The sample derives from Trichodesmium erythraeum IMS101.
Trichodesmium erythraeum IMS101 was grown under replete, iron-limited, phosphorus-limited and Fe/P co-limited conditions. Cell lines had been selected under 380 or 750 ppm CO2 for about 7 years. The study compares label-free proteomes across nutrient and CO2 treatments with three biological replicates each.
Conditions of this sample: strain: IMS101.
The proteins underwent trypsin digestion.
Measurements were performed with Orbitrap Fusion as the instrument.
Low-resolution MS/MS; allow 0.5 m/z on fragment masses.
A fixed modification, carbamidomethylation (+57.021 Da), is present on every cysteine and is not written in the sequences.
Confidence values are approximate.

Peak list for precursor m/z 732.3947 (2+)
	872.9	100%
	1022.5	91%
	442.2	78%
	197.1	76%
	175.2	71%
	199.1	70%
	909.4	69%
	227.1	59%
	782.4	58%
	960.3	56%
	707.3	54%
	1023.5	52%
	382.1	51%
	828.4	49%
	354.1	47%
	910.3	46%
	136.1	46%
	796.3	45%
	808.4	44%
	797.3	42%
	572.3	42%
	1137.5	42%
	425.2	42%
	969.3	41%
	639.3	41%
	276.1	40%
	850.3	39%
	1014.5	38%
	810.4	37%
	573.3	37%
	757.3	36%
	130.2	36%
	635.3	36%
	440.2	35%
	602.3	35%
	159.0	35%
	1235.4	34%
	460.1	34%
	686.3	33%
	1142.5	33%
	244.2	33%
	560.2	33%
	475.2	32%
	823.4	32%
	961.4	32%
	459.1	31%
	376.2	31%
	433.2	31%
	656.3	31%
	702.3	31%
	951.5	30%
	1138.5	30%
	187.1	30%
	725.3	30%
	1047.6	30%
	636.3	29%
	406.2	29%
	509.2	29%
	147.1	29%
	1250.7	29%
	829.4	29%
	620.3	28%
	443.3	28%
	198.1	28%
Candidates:
1. GRLDITTAWQFR	high, 99%
Modifications: none
Formula: C66H102N20O18
Precursor mass error: +4.6 ppm
Explained intensity: 37%
Bonds covered: 10 of 11
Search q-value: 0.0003
Protein: Anti-sigma factor antagonist (Tery_1167, Q116P6)
Protein positions: 25-36
Protein's organism: Trichodesmium erythraeum
Precursor neutral mass: 1462.775 Da
Residues whose order the peaks leave open: G1-R2
Fragment assignments:
159.0  immonium W
175.2  y1
406.2  b8-NH3 2+ or b8-H2O 2+
442.2  b4
443.3  b4 isotope
636.3  y4
656.3  b6
707.3  y5
757.3  b7
808.4  y6
810.4  b8-H2O
828.4  b8
829.4  b8 isotope
909.4  y7
910.3  y7 isotope
1014.5  b9
1022.5  y8
1023.5  y8 isotope
1137.5  y9
1138.5  y9 isotope
1142.5  b10
1250.7  y10